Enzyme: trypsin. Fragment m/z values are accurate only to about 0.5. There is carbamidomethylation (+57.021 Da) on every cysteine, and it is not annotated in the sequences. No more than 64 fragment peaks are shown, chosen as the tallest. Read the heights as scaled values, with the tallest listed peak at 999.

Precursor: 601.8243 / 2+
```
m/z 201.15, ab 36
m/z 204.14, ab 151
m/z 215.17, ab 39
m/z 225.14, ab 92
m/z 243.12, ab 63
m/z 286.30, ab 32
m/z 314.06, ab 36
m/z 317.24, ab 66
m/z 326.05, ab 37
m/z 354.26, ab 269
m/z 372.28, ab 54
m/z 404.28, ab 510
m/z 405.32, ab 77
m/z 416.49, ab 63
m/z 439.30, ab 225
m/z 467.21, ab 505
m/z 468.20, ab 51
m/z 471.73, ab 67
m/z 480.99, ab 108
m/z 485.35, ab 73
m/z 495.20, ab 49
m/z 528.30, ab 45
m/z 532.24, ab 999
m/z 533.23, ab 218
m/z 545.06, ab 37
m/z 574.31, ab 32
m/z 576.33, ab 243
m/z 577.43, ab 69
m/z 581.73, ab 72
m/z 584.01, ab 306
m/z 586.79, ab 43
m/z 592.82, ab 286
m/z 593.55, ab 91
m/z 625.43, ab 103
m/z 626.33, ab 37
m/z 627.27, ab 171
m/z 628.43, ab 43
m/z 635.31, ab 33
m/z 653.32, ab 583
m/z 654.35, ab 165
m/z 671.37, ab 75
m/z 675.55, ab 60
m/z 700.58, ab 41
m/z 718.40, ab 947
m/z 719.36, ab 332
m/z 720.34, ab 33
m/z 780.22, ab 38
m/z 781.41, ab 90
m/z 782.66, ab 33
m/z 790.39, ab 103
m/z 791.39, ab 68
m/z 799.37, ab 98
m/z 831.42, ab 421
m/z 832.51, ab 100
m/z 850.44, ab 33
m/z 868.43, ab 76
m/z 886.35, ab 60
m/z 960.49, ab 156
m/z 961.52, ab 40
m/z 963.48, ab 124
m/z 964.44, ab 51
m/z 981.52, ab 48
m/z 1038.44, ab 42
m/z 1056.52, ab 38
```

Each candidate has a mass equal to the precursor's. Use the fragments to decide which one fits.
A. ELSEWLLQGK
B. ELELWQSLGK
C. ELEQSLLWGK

B
Totals of matched b and y ions: 6 for A, 16 for B and 10 for C.

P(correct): 99%
Peak labels: 204.14 y2 | 215.17 a2 | 225.14 b2-H2O | 243.12 b2 | 317.24 y3 | 354.26 b3-H2O | 372.28 b3 | 404.28 y4 | 405.32 y4 isotope | 467.21 b4-H2O | 480.99 y8^2 | 485.35 b4 | 532.24 y5 | 533.23 y5 isotope | 592.82 p-H2O^2 | 593.55 p-NH3^2 | 653.32 b5-H2O | 654.35 b5-H2O isotope | 671.37 b5 | 718.40 y6 | 719.36 y6 isotope | 781.41 b6-H2O | 799.37 b6 | 831.42 y7 | 832.51 y7 isotope | 868.43 b7-H2O | 886.35 b7 | 960.49 y8 | 961.52 y8 isotope | 981.52 b8-H2O | 1038.44 b9-H2O